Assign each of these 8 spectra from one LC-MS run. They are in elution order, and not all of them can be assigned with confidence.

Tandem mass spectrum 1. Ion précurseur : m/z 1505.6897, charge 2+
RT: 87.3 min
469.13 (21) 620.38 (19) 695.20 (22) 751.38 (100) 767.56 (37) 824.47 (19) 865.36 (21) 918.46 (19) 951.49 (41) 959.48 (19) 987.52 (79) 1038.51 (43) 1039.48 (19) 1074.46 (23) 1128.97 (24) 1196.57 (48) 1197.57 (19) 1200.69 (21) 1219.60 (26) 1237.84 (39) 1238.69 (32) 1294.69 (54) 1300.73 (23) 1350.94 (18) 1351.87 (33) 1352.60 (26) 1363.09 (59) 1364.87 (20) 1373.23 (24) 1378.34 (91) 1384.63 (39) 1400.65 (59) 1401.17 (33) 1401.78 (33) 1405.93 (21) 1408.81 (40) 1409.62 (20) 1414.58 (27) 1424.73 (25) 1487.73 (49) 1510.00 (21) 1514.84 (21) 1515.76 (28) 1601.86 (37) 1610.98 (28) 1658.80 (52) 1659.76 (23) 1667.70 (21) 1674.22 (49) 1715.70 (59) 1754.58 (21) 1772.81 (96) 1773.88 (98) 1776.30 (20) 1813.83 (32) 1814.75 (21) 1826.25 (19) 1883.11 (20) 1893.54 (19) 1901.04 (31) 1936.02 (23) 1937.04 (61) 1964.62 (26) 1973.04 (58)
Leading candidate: (+304.21)-GGGGSFGYSYGGGSGGGFSASSLGGGFGGGSR selected as M+1 [0.85]
Elemental formula: C123[13C]7H186N36[15N]2O45; Calculated mass: 3008.3610 Da; Matched intensity: 50%; Order taken from the database: G1-S5, G17-F18, S19-A20, S22-L23, G24-R32
Fragment ions:
469.13 (21)[?] 620.38 (19)[b5] 695.20 (22)[?] 751.38 (100)[y9] 767.56 (37)[b6] 824.47 (19)[b7] 865.36 (21)[?] 918.46 (19)[?] 951.49 (41)[y11] 959.48 (19)[a8] 987.52 (79)[b8] 1038.51 (43)[y12] 1039.48 (19)[y12 isotope] 1074.46 (23)[b9] 1128.97 (24)[?] 1196.57 (48)[y14] 1197.57 (19)[y14 isotope] 1200.69 (21)[?] 1219.60 (26)[b10-H2O] 1237.84 (39)[?] 1238.69 (32)[?] 1294.69 (54)[b11] 1300.73 (23)[?] 1350.94 (18)[?] 1351.87 (33)[?] 1352.60 (26)[?] 1363.09 (59)[?] 1364.87 (20)[?] 1373.23 (24)[?] 1378.34 (91)[?] 1384.63 (39)[?] 1400.65 (59)[y16] 1401.17 (33)[?] 1401.78 (33)[?] 1405.93 (21)[?] 1408.81 (40)[b13] 1409.62 (20)[b13 isotope] 1414.58 (27)[?] 1424.73 (25)[?] 1487.73 (49)[?] 1510.00 (21)[?] 1514.84 (21)[y18] 1515.76 (28)[?] 1601.86 (37)[y19] 1610.98 (28)[?] 1658.80 (52)[y20] 1659.76 (23)[y20 isotope] 1667.70 (21)[?] 1674.22 (49)[?] 1715.70 (59)[y21] 1754.58 (21)[?] 1772.81 (96)[y22] 1773.88 (98)[y22 isotope] 1776.30 (20)[?] 1813.83 (32)[b18] 1814.75 (21)[b18 isotope] 1826.25 (19)[?] 1883.11 (20)[?] 1893.54 (19)[?] 1901.04 (31)[?] 1936.02 (23)[y23] 1937.04 (61)[?] 1964.62 (26)[?] 1973.04 (58)[?]

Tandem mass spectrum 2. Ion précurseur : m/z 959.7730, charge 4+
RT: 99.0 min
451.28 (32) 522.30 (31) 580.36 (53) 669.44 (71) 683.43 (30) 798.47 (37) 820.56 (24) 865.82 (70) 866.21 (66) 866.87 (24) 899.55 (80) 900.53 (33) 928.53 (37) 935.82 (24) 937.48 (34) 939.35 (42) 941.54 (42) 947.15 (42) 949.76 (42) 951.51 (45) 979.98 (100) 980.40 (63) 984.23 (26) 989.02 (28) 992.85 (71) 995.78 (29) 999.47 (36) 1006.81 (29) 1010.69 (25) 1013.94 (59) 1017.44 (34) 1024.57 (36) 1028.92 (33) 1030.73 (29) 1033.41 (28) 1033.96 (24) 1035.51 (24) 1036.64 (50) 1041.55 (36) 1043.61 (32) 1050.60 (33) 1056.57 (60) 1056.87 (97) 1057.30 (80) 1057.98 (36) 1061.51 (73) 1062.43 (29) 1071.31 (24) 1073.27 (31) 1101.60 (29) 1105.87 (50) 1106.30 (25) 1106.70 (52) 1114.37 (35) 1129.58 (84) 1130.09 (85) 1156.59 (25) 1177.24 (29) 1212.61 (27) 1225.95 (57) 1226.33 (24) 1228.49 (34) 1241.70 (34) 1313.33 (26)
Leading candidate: (+304.21)-SQYLQQC(+57.02)PFEEHVK(+304.21)LVNEVTEFAK(+304.21) [0.99]
Elemental formula: C155[13C]21H274N36[15N]6O50S; Calculated mass: 3835.0436 Da; Matched intensity: 18%; Order taken from the database: S1-Y3, L4-C7, P8-E11, H12-V16, N17-V19
Fragment ions:
451.28 (32)[y1] 522.30 (31)[y2] 580.36 (53)[?] 669.44 (71)[y3] 683.43 (30)[b3] 798.47 (37)[y4] 820.56 (24)[?] 865.82 (70)[?] 866.21 (66)[?] 866.87 (24)[?] 899.55 (80)[y5] 900.53 (33)[y5 isotope] 928.53 (37)[?] 935.82 (24)[?] 937.48 (34)[?] 939.35 (42)[?] 941.54 (42)[?] 947.15 (42)[?] 949.76 (42)[?] 951.51 (45)[?] 979.98 (100)[?] 980.40 (63)[?] 984.23 (26)[y12-H2O++] 989.02 (28)[?] 992.85 (71)[?] 995.78 (29)[?] 999.47 (36)[?] 1006.81 (29)[?] 1010.69 (25)[?] 1013.94 (59)[?] 1017.44 (34)[?] 1024.57 (36)[?] 1028.92 (33)[?] 1030.73 (29)[?] 1033.41 (28)[?] 1033.96 (24)[?] 1035.51 (24)[b6-NH3] 1036.64 (50)[?] 1041.55 (36)[?] 1043.61 (32)[?] 1050.60 (33)[?] 1056.57 (60)[?] 1056.87 (97)[?] 1057.30 (80)[?] 1057.98 (36)[?] 1061.51 (73)[y13++] 1062.43 (29)[?] 1071.31 (24)[?] 1073.27 (31)[?] 1101.60 (29)[?] 1105.87 (50)[?] 1106.30 (25)[?] 1106.70 (52)[?] 1114.37 (35)[?] 1129.58 (84)[?] 1130.09 (85)[?] 1156.59 (25)[?] 1177.24 (29)[?] 1212.61 (27)[b7] 1225.95 (57)[?] 1226.33 (24)[?] 1228.49 (34)[?] 1241.70 (34)[y8] 1313.33 (26)[?]

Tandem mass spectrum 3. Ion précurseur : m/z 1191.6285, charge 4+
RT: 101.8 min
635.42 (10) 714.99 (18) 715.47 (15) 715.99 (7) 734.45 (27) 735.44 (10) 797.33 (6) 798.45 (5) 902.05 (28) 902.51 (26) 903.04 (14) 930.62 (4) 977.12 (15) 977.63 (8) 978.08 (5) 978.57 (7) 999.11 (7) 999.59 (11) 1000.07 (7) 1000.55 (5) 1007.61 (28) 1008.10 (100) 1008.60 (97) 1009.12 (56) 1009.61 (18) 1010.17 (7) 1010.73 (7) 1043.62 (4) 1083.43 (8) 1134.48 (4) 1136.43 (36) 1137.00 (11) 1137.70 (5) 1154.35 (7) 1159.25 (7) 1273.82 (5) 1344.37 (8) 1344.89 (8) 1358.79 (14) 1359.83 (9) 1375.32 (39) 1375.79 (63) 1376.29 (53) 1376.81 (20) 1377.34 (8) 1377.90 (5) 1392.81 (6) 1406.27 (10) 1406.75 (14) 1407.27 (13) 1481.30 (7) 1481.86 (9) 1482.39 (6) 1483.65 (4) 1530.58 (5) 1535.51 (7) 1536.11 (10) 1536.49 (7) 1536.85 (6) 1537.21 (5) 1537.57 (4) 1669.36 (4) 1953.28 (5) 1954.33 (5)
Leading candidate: (+304.21)-C(+57.02)GLVPVLAENYK(+304.21)PQQSSGPDPN(+0.98)C(+57.02)VDRPVEGYLAVAVVR [0.50] or (+304.21)-C(+57.02)GLVPVLAEN(+0.98)YK(+304.21)PQQSSGPDPNC(+57.02)VDRPVEGYLAVAVVR [0.10] or (+304.21)-C(+57.02)GLVPVLAENYK(+304.21)PQQ(+0.98)SSGPDPNC(+57.02)VDRPVEGYLAVAVVR [0.10] or (+304.21)-C(+57.02)GLVPVLAENYK(+304.21)PQ(+0.98)QSSGPDPNC(+57.02)VDRPVEGYLAVAVVR [0.05]
Fragment ions, assuming the first:
635.42 (10)[b3] 714.99 (18)[y13++] 715.47 (15)[?] 715.99 (7)[?] 734.45 (27)[b4] 735.44 (10)[b4 isotope] 797.33 (6)[?] 798.45 (5)[?] 902.05 (28)[y16++] 902.51 (26)[?] 903.04 (14)[?] 930.62 (4)[?] 977.12 (15)[b12++] 977.63 (8)[?] 978.08 (5)[?] 978.57 (7)[?] 999.11 (7)[?] 999.59 (11)[?] 1000.07 (7)[?] 1000.55 (5)[?] 1007.61 (28)[?] 1008.10 (100)[y18++] 1008.60 (97)[?] 1009.12 (56)[?] 1009.61 (18)[?] 1010.17 (7)[?] 1010.73 (7)[?] 1043.62 (4)[b7] 1083.43 (8)[?] 1134.48 (4)[?] 1136.43 (36)[y28+++] 1137.00 (11)[?] 1137.70 (5)[?] 1154.35 (7)[?] 1159.25 (7)[?] 1273.82 (5)[?] 1344.37 (8)[?] 1344.89 (8)[?] 1358.79 (14)[?] 1359.83 (9)[?] 1375.32 (39)[b20++] 1375.79 (63)[?] 1376.29 (53)[?] 1376.81 (20)[?] 1377.34 (8)[?] 1377.90 (5)[?] 1392.81 (6)[?] 1406.27 (10)[y26++] 1406.75 (14)[?] 1407.27 (13)[?] 1481.30 (7)[b22++] 1481.86 (9)[?] 1482.39 (6)[?] 1483.65 (4)[?] 1530.58 (5)[?] 1535.51 (7)[?] 1536.11 (10)[?] 1536.49 (7)[?] 1536.85 (6)[?] 1537.21 (5)[?] 1537.57 (4)[?] 1669.36 (4)[?] 1953.28 (5)[b12] 1954.33 (5)[b12 isotope]

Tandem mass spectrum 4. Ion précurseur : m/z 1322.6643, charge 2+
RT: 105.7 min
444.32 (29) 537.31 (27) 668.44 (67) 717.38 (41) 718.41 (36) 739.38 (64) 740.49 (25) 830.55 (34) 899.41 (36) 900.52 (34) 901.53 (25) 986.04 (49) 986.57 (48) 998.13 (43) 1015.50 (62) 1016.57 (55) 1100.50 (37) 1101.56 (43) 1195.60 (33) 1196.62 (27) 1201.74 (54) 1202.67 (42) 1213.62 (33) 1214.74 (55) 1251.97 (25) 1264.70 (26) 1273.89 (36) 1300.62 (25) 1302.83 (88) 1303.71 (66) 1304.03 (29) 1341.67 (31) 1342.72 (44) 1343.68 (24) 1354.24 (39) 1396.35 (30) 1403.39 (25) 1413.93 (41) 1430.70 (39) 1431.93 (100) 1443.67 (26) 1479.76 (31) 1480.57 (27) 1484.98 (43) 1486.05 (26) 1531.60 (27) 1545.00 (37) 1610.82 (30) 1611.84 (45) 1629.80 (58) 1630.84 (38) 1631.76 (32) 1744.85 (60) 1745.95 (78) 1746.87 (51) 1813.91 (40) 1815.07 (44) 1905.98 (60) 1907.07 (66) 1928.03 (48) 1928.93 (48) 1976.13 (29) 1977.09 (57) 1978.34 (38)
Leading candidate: (+304.21)-TMMAC(+57.02)GGSIQ(+0.98)TSVNALSADVLGR [0.75] or (+304.21)-TMMAC(+57.02)GGSIQTSVN(+0.98)ALSADVLGR [0.10]
Fragment ions, assuming the first:
444.32 (29)[y4] 537.31 (27)[b2] 668.44 (67)[b3] 717.38 (41)[y7] 718.41 (36)[?] 739.38 (64)[b4] 740.49 (25)[b4 isotope] 830.55 (34)[y8] 899.41 (36)[b5] 900.52 (34)[?] 901.53 (25)[?] 986.04 (49)[?] 986.57 (48)[?] 998.13 (43)[?] 1015.50 (62)[y10] 1016.57 (55)[?] 1100.50 (37)[b8] 1101.56 (43)[?] 1195.60 (33)[b9-H2O] 1196.62 (27)[b9-H2O isotope] 1201.74 (54)[y12] 1202.67 (42)[y12 isotope] 1213.62 (33)[b9] 1214.74 (55)[?] 1251.97 (25)[?] 1264.70 (26)[?] 1273.89 (36)[?] 1300.62 (25)[?] 1302.83 (88)[y13] 1303.71 (66)[y13 isotope] 1304.03 (29)[?] 1341.67 (31)[?] 1342.72 (44)[b10] 1343.68 (24)[b10 isotope] 1354.24 (39)[?] 1396.35 (30)[?] 1403.39 (25)[?] 1413.93 (41)[?] 1430.70 (39)[?] 1431.93 (100)[y14] 1443.67 (26)[b11] 1479.76 (31)[?] 1480.57 (27)[?] 1484.98 (43)[?] 1486.05 (26)[?] 1531.60 (27)[?] 1545.00 (37)[y15] 1610.82 (30)[?] 1611.84 (45)[b13-H2O] 1629.80 (58)[b13] 1630.84 (38)[b13 isotope] 1631.76 (32)[?] 1744.85 (60)[?] 1745.95 (78)[y18] 1746.87 (51)[y18 isotope] 1813.91 (40)[?] 1815.07 (44)[?] 1905.98 (60)[y19] 1907.07 (66)[y19 isotope] 1928.03 (48)[b16] 1928.93 (48)[b16 isotope] 1976.13 (29)[?] 1977.09 (57)[y20] 1978.34 (38)[?]

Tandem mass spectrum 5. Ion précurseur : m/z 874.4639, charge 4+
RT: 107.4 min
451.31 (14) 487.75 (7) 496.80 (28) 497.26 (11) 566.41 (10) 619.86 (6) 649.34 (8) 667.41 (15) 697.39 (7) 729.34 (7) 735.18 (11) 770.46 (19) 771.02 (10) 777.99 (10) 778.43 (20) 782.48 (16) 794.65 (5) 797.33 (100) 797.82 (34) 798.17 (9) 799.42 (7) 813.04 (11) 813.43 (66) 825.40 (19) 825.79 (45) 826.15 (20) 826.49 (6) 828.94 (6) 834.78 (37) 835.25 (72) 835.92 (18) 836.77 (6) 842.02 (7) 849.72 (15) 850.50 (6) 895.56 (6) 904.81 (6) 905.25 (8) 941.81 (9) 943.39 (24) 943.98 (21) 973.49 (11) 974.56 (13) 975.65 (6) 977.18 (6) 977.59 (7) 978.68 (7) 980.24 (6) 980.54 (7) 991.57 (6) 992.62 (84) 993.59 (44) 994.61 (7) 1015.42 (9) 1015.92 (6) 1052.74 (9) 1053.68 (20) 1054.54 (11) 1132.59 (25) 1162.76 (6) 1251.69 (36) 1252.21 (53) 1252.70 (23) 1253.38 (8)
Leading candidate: (+304.21)-EALPSWLHWDPQSHTLEGLPLDTDK(+304.21) selected as M+1 [0.85]
Elemental formula: C147[13C]14H243N35[15N]4O47; Calculated mass: 3492.8175 Da; Matched intensity: 46%; Order taken from the database: E1-H8, W9-D10, P11-L16
Fragment ions:
451.31 (14)[y1] 487.75 (7)[?] 496.80 (28)[y6++] 497.26 (11)[?] 566.41 (10)[y2] 619.86 (6)[b8++] 649.34 (8)[y3-H2O] 667.41 (15)[y3] 697.39 (7)[?] 729.34 (7)[?] 735.18 (11)[b16+++] 770.46 (19)[b10++] 771.02 (10)[?] 777.99 (10)[?] 778.43 (20)[b17+++] 782.48 (16)[y4] 794.65 (5)[?] 797.33 (100)[b18+++] 797.82 (34)[?] 798.17 (9)[?] 799.42 (7)[?] 813.04 (11)[y12-H2O++] 813.43 (66)[?] 825.40 (19)[?] 825.79 (45)[?] 826.15 (20)[?] 826.49 (6)[?] 828.94 (6)[?] 834.78 (37)[?] 835.25 (72)[b19+++] 835.92 (18)[?] 836.77 (6)[?] 842.02 (7)[?] 849.72 (15)[?] 850.50 (6)[?] 895.56 (6)[y5] 904.81 (6)[?] 905.25 (8)[?] 941.81 (9)[?] 943.39 (24)[b22+++] 943.98 (21)[?] 973.49 (11)[?] 974.56 (13)[y6-H2O] 975.65 (6)[?] 977.18 (6)[?] 977.59 (7)[?] 978.68 (7)[?] 980.24 (6)[?] 980.54 (7)[?] 991.57 (6)[?] 992.62 (84)[y6] 993.59 (44)[y6 isotope] 994.61 (7)[?] 1015.42 (9)[?] 1015.92 (6)[?] 1052.74 (9)[?] 1053.68 (20)[?] 1054.54 (11)[?] 1132.59 (25)[?] 1162.76 (6)[y8] 1251.69 (36)[b19++] 1252.21 (53)[?] 1252.70 (23)[?] 1253.38 (8)[?]

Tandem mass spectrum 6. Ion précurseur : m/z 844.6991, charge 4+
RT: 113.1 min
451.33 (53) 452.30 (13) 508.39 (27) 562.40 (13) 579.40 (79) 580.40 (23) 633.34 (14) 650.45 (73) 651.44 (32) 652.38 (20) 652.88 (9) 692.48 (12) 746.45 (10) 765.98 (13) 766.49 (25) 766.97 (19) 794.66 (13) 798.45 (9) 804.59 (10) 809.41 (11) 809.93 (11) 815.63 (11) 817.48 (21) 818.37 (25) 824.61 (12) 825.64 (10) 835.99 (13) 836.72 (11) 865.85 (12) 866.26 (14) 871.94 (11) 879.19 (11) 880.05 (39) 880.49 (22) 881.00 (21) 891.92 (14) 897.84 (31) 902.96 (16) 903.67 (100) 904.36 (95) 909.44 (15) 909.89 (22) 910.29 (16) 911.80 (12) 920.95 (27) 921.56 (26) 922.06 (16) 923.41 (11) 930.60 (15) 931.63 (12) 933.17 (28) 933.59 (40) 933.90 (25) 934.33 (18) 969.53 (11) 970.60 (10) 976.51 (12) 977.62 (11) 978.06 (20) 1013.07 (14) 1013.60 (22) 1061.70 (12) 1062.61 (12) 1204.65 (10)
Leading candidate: (+304.21)-QEALALMNQNLDIYEQQVM(+15.99)TAAQK(+304.21) selected as M+1 [0.80] or (+304.21)-QEALALMNQNLDIYEQ(+0.98)QVM(+15.99)TAAQK(+304.21) [0.05]
Fragment ions, assuming the first:
451.33 (53)[y1] 452.30 (13)[y1 isotope] 508.39 (27)[?] 562.40 (13)[b2 or y2-NH3] 579.40 (79)[y2] 580.40 (23)[y2 isotope] 633.34 (14)[b3] 650.45 (73)[y3] 651.44 (32)[y3 isotope] 652.38 (20)[?] 652.88 (9)[?] 692.48 (12)[?] 746.45 (10)[b4] 765.98 (13)[?] 766.49 (25)[?] 766.97 (19)[?] 794.66 (13)[?] 798.45 (9)[?] 804.59 (10)[?] 809.41 (11)[?] 809.93 (11)[?] 815.63 (11)[?] 817.48 (21)[b5] 818.37 (25)[?] 824.61 (12)[?] 825.64 (10)[?] 835.99 (13)[?] 836.72 (11)[?] 865.85 (12)[?] 866.26 (14)[?] 871.94 (11)[?] 879.19 (11)[?] 880.05 (39)[b13++] 880.49 (22)[?] 881.00 (21)[?] 891.92 (14)[?] 897.84 (31)[?] 902.96 (16)[?] 903.67 (100)[?] 904.36 (95)[?] 909.44 (15)[?] 909.89 (22)[?] 910.29 (16)[?] 911.80 (12)[?] 920.95 (27)[?] 921.56 (26)[?] 922.06 (16)[?] 923.41 (11)[?] 930.60 (15)[b6] 931.63 (12)[?] 933.17 (28)[?] 933.59 (40)[?] 933.90 (25)[?] 934.33 (18)[?] 969.53 (11)[y6] 970.60 (10)[?] 976.51 (12)[?] 977.62 (11)[?] 978.06 (20)[?] 1013.07 (14)[?] 1013.60 (22)[?] 1061.70 (12)[b7] 1062.61 (12)[?] 1204.65 (10)[?]

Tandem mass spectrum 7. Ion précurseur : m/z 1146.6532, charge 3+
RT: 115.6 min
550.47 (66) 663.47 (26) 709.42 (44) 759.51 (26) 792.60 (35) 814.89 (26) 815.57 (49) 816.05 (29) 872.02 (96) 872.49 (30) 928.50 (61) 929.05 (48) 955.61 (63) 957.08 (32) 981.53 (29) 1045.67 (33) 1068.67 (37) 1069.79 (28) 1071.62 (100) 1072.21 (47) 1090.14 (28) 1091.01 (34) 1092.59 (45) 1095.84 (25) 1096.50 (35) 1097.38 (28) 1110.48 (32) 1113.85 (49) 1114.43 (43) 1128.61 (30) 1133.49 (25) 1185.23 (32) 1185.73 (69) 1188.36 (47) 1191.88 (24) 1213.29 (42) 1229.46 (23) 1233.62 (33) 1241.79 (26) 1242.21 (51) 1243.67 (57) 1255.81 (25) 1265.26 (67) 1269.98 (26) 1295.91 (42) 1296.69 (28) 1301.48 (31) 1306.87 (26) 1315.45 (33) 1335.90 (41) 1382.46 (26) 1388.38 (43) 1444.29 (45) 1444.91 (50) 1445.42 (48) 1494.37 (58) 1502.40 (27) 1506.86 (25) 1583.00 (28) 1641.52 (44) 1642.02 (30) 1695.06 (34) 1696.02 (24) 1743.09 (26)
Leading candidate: (+304.21)-EDYTGK(+304.21)DVLILGGGDGGILYEIVK(+304.21) selected as M+1 [0.99]
Elemental formula: C138[13C]21H257N29[15N]6O47; Calculated mass: 3435.9323 Da; Matched intensity: 38%; Order taken from the database: D2-D7, V8-L9, G13-D15, V23-K24
Fragment ions:
550.47 (66)[y2] 663.47 (26)[y3] 709.42 (44)[b7++] 759.51 (26)[?] 792.60 (35)[y4] 814.89 (26)[?] 815.57 (49)[b9++] 816.05 (29)[?] 872.02 (96)[b10++] 872.49 (30)[?] 928.50 (61)[b11++] 929.05 (48)[?] 955.61 (63)[y5] 957.08 (32)[b12++] 981.53 (29)[?] 1045.67 (33)[?] 1068.67 (37)[y6] 1069.79 (28)[y6 isotope] 1071.62 (100)[b15++] 1072.21 (47)[?] 1090.14 (28)[?] 1091.01 (34)[?] 1092.59 (45)[?] 1095.84 (25)[?] 1096.50 (35)[?] 1097.38 (28)[?] 1110.48 (32)[?] 1113.85 (49)[?] 1114.43 (43)[?] 1128.61 (30)[b17++] 1133.49 (25)[?] 1185.23 (32)[b18++] 1185.73 (69)[?] 1188.36 (47)[?] 1191.88 (24)[?] 1213.29 (42)[?] 1229.46 (23)[?] 1233.62 (33)[?] 1241.79 (26)[b19++] 1242.21 (51)[?] 1243.67 (57)[?] 1255.81 (25)[?] 1265.26 (67)[?] 1269.98 (26)[?] 1295.91 (42)[y9] 1296.69 (28)[?] 1301.48 (31)[?] 1306.87 (26)[?] 1315.45 (33)[?] 1335.90 (41)[?] 1382.46 (26)[?] 1388.38 (43)[?] 1444.29 (45)[b22++] 1444.91 (50)[?] 1445.42 (48)[?] 1494.37 (58)[?] 1502.40 (27)[y23++] 1506.86 (25)[y12-H2O] 1583.00 (28)[?] 1641.52 (44)[?] 1642.02 (30)[?] 1695.06 (34)[y14] 1696.02 (24)[y14 isotope] 1743.09 (26)[b10]

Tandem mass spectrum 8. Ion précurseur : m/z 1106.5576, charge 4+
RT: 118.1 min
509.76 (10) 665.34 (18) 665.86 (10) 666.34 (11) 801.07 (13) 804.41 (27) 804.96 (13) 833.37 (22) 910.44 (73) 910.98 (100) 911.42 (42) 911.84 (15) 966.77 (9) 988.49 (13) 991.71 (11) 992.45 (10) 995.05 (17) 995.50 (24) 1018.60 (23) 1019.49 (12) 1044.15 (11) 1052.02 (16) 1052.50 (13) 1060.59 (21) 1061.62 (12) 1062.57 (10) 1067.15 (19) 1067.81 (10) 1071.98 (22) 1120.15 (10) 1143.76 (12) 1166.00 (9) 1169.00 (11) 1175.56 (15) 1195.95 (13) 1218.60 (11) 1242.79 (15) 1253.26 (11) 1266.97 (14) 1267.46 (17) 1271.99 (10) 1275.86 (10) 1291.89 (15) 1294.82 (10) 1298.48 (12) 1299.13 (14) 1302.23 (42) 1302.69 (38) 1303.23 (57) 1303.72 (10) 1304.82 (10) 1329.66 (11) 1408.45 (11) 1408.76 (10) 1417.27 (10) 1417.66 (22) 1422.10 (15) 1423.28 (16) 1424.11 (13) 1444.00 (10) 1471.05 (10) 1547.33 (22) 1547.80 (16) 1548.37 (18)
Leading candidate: (+304.21)-IMRPTDVPDTGLLC(+57.02)DLLWSDPDK(+304.21)DVQGWGENDR selected as M+1 [0.80]
Fragment ions:
509.76 (10)[b6++] 665.34 (18)[b9++] 665.86 (10)[?] 666.34 (11)[?] 801.07 (13)[b12++] 804.41 (27)[?] 804.96 (13)[?] 833.37 (22)[y7] 910.44 (73)[y13++] 910.98 (100)[?] 911.42 (42)[?] 911.84 (15)[?] 966.77 (9)[?] 988.49 (13)[?] 991.71 (11)[?] 992.45 (10)[?] 995.05 (17)[b15++] 995.50 (24)[?] 1018.60 (23)[b6] 1019.49 (12)[b6 isotope] 1044.15 (11)[?] 1052.02 (16)[?] 1052.50 (13)[?] 1060.59 (21)[y9] 1061.62 (12)[y9 isotope] 1062.57 (10)[?] 1067.15 (19)[?] 1067.81 (10)[?] 1071.98 (22)[?] 1120.15 (10)[?] 1143.76 (12)[?] 1166.00 (9)[?] 1169.00 (11)[?] 1175.56 (15)[y10] 1195.95 (13)[?] 1218.60 (11)[?] 1242.79 (15)[?] 1253.26 (11)[?] 1266.97 (14)[?] 1267.46 (17)[?] 1271.99 (10)[?] 1275.86 (10)[?] 1291.89 (15)[?] 1294.82 (10)[?] 1298.48 (12)[?] 1299.13 (14)[?] 1302.23 (42)[b20++] 1302.69 (38)[?] 1303.23 (57)[?] 1303.72 (10)[?] 1304.82 (10)[?] 1329.66 (11)[b9] 1408.45 (11)[b22++] 1408.76 (10)[?] 1417.27 (10)[?] 1417.66 (22)[?] 1422.10 (15)[?] 1423.28 (16)[?] 1424.11 (13)[?] 1444.00 (10)[?] 1471.05 (10)[?] 1547.33 (22)[y24++] 1547.80 (16)[?] 1548.37 (18)[?]

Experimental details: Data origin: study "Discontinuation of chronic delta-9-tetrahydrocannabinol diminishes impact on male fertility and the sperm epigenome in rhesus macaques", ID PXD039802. Biological source: Macaca mulatta. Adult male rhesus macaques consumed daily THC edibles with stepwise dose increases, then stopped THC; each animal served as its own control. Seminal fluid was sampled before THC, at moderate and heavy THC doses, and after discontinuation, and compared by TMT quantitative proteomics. Seminal fluid proteins digested on S-Trap micro with trypsin, labelled with TMTpro 18-plex in two plexes with pooled references; 2D reversed-phase fractionation (20 fractions), 140-min LC, Orbitrap Fusion SPS-MS3. Sample conditions: run type: fraction series; material: seminal fluid; mixed conditions: pre-THC, moderate THC, heavy THC and post-discontinuation samples plus pooled reference. Digestion of the proteins employed trypsin. Instrument = Orbitrap Fusion. The fragment scans are low resolution (about ±0.5 m/z).